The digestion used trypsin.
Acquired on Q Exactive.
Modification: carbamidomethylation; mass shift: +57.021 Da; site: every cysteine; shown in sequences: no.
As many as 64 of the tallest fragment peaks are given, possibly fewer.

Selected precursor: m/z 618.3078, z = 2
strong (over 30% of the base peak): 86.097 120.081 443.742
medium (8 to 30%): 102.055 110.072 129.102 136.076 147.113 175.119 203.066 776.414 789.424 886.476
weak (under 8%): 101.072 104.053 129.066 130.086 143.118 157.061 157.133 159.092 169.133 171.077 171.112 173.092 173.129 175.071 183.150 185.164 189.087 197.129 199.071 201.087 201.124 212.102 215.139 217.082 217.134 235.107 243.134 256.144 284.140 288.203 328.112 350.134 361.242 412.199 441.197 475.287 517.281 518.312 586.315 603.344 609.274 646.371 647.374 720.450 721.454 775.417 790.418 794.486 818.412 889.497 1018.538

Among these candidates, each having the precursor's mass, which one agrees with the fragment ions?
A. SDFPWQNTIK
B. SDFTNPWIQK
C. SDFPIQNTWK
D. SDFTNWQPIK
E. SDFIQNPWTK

Choice A, SDFPWQNTIK. How many b and y ions does each candidate match? 10 for A, 6 for B, 7 for C, 6 for D and 6 for E.

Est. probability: 0.99
Annotation: 147.113 = y1 | 361.242 = y3 | 475.287 = y4 | 603.344 = y5 | 789.424 = y6 | 886.476 = y7 | 443.742 = y7++ | 517.281 = y8++ | 203.066 = b2 | 350.134 = b3 | 129.102 = y1-H2O | 130.086 = y1-NH3 | 586.315 = y5-NH3 | 175.071 = a2 | 197.129 = internal TI-H2O | 215.139 = internal TI | 256.144 = internal PW-CO | 284.140 = internal PW | 412.199 = internal PWQ | 86.097 = L/I immonium | 101.072 = Q immonium | 120.081 = F immonium | 159.092 = W immonium